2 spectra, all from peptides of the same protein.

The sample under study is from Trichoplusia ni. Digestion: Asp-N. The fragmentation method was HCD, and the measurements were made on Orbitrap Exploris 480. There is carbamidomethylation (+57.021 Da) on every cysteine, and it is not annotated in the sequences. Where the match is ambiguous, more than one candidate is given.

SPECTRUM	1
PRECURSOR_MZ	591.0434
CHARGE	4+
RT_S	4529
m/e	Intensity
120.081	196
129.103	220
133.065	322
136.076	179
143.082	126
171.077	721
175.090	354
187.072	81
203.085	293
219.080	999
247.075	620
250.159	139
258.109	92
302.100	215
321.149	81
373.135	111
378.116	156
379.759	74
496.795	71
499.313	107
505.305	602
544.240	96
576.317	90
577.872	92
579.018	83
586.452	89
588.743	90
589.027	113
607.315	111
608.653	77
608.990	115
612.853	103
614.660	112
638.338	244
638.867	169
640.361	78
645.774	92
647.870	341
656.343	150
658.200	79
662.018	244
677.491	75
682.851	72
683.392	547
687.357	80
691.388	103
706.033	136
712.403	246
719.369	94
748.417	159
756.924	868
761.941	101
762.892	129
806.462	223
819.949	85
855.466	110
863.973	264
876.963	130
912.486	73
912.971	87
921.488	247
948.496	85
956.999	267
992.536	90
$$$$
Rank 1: DMMAADDVFAAVDKPREPRRA
Assignment confidence: firm, 99%
Labelled peaks: immonium F at 120.08, internal-AA at 143.08, internal-MA-CO at 175.09, internal-AD at 187.07, internal-MA at 203.09, a2 at 219.08, b2 at 247.08, y4(2+) at 250.16, internal-AAD at 258.11, internal-ADD at 302.10, internal-AADD at 373.14, b3 at 378.12, y8-NH3(2+) at 496.80, y4 at 499.31, y8(2+) at 505.31, y15(3+) at 576.32, y16(3+) at 614.66, y17(3+) at 638.34, y11-H2O(2+) at 638.87, y11(2+) at 647.87, y18(3+) at 662.02, y12(2+) at 683.39, y13-NH3(2+) at 748.42, y13(2+) at 756.92, y14(2+) at 806.46, y15-NH3(2+) at 855.47, y15(2+) at 863.97, y16-H2O(2+) at 912.49, y16-NH3(2+) at 912.97, y16(2+) at 921.49, y17-NH3(2+) at 948.50, y17(2+) at 957.00

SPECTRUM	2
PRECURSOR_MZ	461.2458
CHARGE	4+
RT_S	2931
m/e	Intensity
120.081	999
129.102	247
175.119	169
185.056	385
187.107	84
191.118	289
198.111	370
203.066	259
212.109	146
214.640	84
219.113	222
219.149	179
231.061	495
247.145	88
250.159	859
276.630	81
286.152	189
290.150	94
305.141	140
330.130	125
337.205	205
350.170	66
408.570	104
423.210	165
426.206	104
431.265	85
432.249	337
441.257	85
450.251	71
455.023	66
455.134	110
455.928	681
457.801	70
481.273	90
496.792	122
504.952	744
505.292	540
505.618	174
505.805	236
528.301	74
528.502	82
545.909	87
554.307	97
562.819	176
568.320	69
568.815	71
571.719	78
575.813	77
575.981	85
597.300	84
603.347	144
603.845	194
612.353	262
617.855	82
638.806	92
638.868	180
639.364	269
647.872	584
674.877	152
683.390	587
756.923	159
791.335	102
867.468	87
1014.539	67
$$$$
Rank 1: DDVFAAVDKPREPRRA
Assignment confidence: firm, 99%
Labelled peaks: immonium F at 120.08, internal-FA-CO at 191.12, a2 at 203.07, internal-FA at 219.11, internal-VF-CO at 219.15, b2 at 231.06, internal-VF at 247.15, y4(2+) at 250.16, internal-RE at 286.15, internal-FAA at 290.15, b3 at 330.13, y8(3+) at 337.21, y10(3+) at 408.57, y11(3+) at 432.25, y7(2+) at 441.26, y12(3+) at 455.93, y8-NH3(2+) at 496.79, y13(3+) at 504.95, y9-NH3(2+) at 554.31, y9(2+) at 562.82, y10-H2O(2+) at 603.35, y10-NH3(2+) at 603.85, y10(2+) at 612.35, y11-H2O(2+) at 638.87, y11-NH3(2+) at 639.36, y11(2+) at 647.87, y12-NH3(2+) at 674.88, y12(2+) at 683.39, y13(2+) at 756.92

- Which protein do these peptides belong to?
  BRCA2-interacting transcriptional repressor EMSY (LOC113493186, A0A7E5VEX5).

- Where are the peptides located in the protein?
  DMMAADDVFAAVDKPREPRRA (980-1000), DDVFAAVDKPREPRRA (985-1000).

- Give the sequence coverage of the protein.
  Coverage by residue: 21 of 1032 (2%).